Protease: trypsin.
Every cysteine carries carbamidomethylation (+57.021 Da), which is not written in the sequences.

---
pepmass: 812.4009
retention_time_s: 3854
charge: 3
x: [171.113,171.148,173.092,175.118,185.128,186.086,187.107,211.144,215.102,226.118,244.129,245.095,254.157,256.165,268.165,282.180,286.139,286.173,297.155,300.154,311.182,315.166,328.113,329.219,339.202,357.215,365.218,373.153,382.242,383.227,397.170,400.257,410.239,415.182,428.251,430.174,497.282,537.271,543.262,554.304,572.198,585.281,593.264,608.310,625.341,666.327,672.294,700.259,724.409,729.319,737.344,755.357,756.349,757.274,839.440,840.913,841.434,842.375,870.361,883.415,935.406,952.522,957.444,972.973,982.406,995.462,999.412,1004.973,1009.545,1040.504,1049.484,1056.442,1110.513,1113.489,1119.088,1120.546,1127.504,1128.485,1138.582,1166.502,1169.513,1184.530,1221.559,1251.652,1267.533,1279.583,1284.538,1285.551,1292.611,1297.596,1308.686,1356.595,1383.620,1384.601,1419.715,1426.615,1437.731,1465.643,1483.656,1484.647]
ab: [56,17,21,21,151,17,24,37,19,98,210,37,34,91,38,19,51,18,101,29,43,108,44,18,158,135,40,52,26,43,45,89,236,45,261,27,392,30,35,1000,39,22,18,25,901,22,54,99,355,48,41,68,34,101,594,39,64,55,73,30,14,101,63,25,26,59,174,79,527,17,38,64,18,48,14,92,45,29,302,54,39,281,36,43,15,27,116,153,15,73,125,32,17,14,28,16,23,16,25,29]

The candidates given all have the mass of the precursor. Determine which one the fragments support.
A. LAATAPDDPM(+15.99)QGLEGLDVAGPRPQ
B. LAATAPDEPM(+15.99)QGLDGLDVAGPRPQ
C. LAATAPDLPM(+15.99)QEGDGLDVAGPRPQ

A; LAATAPDDPM(+15.99)QGLEGLDVAGPRPQ. Matched b and y ions by option: 20 for A, 13 for B and 13 for C.

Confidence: near certain, 99%
Matched peaks: 171.113: int GL; 173.092: int AT; 185.128: b2; 186.086: int QG; 187.107: int DV-CO; 215.102: int DV; 226.118: y2-H2O; 244.129: y2; 245.095: int PM(+15.99); 256.165: b3; 286.139: int GLD; 300.154: int GLE; 311.182: int GPR; 315.166: int AATA; 328.113: int PDD; 329.219: a4; 339.202: b4-H2O; 357.215: b4; 373.153: int PM(+15.99)Q; 400.257: a5; 410.239: b5-H2O; 415.182: int EGLD; 428.251: b5; 430.174: int PM(+15.99)QG; 497.282: y4; 537.271: y5-NH3; 543.262: int PM(+15.99)QGL; 554.304: y5; 572.198: int PDDPM(+15.99); 608.310: y6-NH3; 625.341: y6; 700.259: int PDDPM(+15.99)Q; 724.409: y7; 737.344: b8-H2O; 755.357: b8; 839.440: y8; 840.913: y16++; 952.522: y9; 995.462: y19-H2O++; 1009.545: y10; 1127.504: b11; 1138.582: y11; 1166.502: b12-H2O; 1184.530: b12; 1279.583: b13-H2O; 1297.596: b13; 1308.686: y13; 1419.715: y14-NH3; 1465.643: b15-H2O; 1483.656: b15; 1484.647: b15 M+1